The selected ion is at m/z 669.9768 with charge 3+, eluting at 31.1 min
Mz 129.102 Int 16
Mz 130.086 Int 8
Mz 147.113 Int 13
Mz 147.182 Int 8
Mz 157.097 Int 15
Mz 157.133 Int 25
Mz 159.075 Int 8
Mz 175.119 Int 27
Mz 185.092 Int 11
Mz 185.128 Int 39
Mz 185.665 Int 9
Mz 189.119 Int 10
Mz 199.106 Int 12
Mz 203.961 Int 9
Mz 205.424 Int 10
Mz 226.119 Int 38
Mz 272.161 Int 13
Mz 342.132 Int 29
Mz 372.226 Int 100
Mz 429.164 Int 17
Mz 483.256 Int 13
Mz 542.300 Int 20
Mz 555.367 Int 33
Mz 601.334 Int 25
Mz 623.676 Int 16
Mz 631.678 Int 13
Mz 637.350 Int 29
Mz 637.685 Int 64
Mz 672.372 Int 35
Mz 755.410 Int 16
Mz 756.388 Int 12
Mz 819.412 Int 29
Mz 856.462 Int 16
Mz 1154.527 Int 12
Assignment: LASPEDSASETTM[+15.9949]ATQPQK [90%]
Chemical formula: C81H134N22O35S; Precursor error: -0.8 ppm; Bonds covered: 7 of 18; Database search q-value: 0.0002; Precursor neutral mass: 2006.909 Da; Residues whose order the peaks leave open: L1-A2, P4-T12, T15-Q16, P17-Q18
Ion assignments: y(1)+ 147.113, y(3)+ 372.226, y(5)+ 601.334, y(6)+ 672.372, y(7)+ 819.412, b(2)+ 185.128, b(3)+ 272.161, y(1)-H2O+ 129.102, y(1)-NH3+ 130.086, y(4)-NH3+ 483.256, y(7)-CH4SO+ 755.410, y(8)-CH4SO+ 856.462, a(2)+ 157.133, int(PED) 342.132, int(SPED) 429.164

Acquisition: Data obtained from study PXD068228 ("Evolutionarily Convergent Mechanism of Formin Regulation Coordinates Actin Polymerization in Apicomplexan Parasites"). organism=Toxoplasma gondii ME49. Protease: trypsin. The instrument in this experiment was Orbitrap Eclipse.